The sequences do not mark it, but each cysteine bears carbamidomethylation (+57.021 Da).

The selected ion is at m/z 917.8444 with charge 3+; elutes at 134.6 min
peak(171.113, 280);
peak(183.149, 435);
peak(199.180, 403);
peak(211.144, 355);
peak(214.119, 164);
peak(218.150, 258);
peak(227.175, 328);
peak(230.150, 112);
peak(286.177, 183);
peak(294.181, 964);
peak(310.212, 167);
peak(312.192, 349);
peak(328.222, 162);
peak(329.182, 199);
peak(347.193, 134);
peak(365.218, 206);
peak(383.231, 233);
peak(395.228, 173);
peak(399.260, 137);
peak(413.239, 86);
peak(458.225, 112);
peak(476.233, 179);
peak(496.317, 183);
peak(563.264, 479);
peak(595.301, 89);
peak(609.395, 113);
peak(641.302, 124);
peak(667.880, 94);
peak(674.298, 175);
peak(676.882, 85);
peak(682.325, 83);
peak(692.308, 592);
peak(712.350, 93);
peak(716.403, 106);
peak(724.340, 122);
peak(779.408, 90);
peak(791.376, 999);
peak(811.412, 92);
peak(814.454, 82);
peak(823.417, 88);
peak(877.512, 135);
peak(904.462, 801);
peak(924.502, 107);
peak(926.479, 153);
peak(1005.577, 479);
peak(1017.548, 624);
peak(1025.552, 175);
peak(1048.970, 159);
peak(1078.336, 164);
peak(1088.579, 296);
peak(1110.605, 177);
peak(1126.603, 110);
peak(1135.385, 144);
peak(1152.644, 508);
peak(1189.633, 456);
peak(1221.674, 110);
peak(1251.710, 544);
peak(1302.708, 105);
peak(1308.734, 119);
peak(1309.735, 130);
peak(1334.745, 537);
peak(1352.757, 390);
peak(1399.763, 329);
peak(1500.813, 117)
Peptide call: ILTLAVEHQFVTPLTALLVESEEAK
ID confidence: confident, 99%
Modified residues: none; Elemental formula: C126H207N29O39; Share of listed intensity explained: 80%; Backbone bonds with an ion: 18 of 24; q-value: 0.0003; Neutral mass: 2750.511 Da; Order not fixed by the main ion series: L4-H8, A24-K25
Interpreted peaks: 171.113 is internal-AV, 183.149 is internal-PL-CO, 199.180 is a2, 211.144 is internal-PL, 218.150 is y2, 227.175 is b2, 286.177 is internal-TLA, 294.181 is internal-TPL-H2O, 310.212 is b3-H2O, 312.192 is internal-TPL, 328.222 is b3, 329.182 is y3-H2O, 347.193 is y3, 383.231 is internal-PLTA, 399.260 is internal-LTLA, 413.239 is internal-LAVE, 458.225 is y4-H2O, 476.233 is y4, 563.264 is y5, 609.395 is internal-PLTALL, 667.880 is b12-H2O++, 674.298 is y6-H2O, 676.882 is b12++, 692.308 is y6, 716.403 is b13-H2O++, 791.376 is y7, 877.512 is b8, 904.462 is y8, 1005.577 is b9, 1017.548 is y9, 1088.579 is y10, 1152.644 is b10, 1189.633 is y11, 1251.710 is b11, 1302.708 is y12, 1334.745 is b12-H2O, 1352.757 is b12, 1399.763 is y13, 1500.813 is y14

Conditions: The biological source of the sample is Salmo salar. Recorded for this sample: material: blood plasma. The peptides result from digestion with trypsin. Instrument = Q Exactive.